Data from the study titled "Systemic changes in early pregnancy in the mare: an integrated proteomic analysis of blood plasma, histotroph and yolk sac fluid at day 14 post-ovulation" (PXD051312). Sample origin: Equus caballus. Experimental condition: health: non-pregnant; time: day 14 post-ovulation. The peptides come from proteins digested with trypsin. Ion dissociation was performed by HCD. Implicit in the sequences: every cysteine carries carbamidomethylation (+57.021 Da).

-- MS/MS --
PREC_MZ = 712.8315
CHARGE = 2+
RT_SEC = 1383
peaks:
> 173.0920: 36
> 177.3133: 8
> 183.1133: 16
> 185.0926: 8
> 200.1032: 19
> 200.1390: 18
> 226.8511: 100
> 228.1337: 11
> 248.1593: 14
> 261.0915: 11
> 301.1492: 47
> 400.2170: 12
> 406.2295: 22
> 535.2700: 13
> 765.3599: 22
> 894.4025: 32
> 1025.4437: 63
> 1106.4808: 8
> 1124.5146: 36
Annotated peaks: y2 +TK = 248.1593 | y4 +GT = 406.2295 | y5 +E = 535.2700 | y7 +TE = 765.3599 | y8 +E = 894.4025 | y9 +M = 1025.4437 | y10 +V = 1124.5146 | b2 +TA = 173.0920 | b3 +Q = 301.1492 | b4 +V = 400.2170 | AQ internal = 200.1032 | QV-CO internal = 200.1390 | QV internal = 228.1337 | ME internal = 261.0915
Putative peptide: TAQVMETEEGTTK, probability 99%
Precursor mass error: -1.1 ppm | Share of listed intensity explained: 72% | Cleavages seen: 8 of 12 | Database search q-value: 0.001 | Source protein: Thiol proteinase inhibitor (KNG1, F7C0D9) | Location: 392-404 | Order taken from the database: T1-A2, T7-E8, G10-T11, T12-K13